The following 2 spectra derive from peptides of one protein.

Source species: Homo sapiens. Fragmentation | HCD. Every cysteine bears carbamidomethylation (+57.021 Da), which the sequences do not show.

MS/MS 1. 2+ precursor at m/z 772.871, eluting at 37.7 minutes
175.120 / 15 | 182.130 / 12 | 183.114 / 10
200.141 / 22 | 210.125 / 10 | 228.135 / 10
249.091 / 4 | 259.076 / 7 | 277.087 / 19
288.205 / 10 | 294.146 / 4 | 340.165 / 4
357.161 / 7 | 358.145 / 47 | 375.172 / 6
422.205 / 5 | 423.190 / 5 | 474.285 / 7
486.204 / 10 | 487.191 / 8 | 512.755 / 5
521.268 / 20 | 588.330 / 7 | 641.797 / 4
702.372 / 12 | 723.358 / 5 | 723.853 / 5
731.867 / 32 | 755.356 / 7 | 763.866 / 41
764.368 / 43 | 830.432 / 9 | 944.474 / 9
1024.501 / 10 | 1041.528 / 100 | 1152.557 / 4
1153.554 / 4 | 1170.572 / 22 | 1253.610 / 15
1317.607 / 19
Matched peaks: 175.120 -> y1; 200.141 -> a2; 210.125 -> b2-H2O; 228.135 -> b2; 249.091 -> internal-M[Oxidation]E-CO; 259.076 -> internal-M[Oxidation]E-H2O; 277.087 -> internal-M[Oxidation]E; 288.205 -> y2; 340.165 -> internal-PNQ; 357.161 -> b3-H2O; 358.145 -> b3-NH3; 375.172 -> b3; 474.285 -> y3; 486.204 -> b4-H2O; 487.191 -> b4-NH3; 512.755 -> y8-NH3++; 521.268 -> y8++; 588.330 -> y4; 702.372 -> y5; 763.866 -> precursor-H2O++; 764.368 -> precursor-H2O++ 13C; 830.432 -> y6; 944.474 -> y7; 1024.501 -> y8-NH3; 1041.528 -> y8; 1152.557 -> y9-H2O; 1153.554 -> y9-NH3; 1170.572 -> y9; 1253.610 -> y10-CH4SO; 1317.607 -> y10
Putative IDs:
- QVM[Oxidation]EPNQNNWLR - 0.99

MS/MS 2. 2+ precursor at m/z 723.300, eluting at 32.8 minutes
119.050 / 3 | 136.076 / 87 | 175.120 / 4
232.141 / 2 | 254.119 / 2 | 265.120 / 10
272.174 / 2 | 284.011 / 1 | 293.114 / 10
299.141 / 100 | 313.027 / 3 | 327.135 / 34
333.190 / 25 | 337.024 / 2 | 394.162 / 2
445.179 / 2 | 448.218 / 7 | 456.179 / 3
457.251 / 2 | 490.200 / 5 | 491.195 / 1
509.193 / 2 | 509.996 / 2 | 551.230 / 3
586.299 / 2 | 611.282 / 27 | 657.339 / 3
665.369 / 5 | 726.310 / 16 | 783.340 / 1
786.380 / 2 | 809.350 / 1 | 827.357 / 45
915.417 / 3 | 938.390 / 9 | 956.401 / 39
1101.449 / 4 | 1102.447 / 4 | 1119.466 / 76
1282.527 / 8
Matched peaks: 136.076 -> imm. Y; 175.120 -> y1; 232.141 -> y2; 265.120 -> internal-YE-CO; 293.114 -> internal-YE; 299.141 -> a2; 327.135 -> b2; 333.190 -> y3; 394.162 -> internal-YET; 448.218 -> y4; 456.179 -> internal-YYE; 490.200 -> b3; 509.193 -> internal-YETD; 551.230 -> y9-H2O++; 611.282 -> y5; 726.310 -> y6; 809.350 -> y7-H2O; 827.357 -> y7; 938.390 -> y8-H2O; 956.401 -> y8; 1101.449 -> y9-H2O; 1102.447 -> y9-NH3; 1119.466 -> y9; 1282.527 -> y10
Putative IDs:
- YYYETDYDTGR - 0.99

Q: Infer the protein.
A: Ephrin type-A receptor 7 (EPHA7, Q15375).

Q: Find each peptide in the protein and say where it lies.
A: QVMEPNQNNWLR (75-86), YYYETDYDTGR (126-136).

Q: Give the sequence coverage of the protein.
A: Of the 998 residues in the protein, the peptides cover 23, or 2%.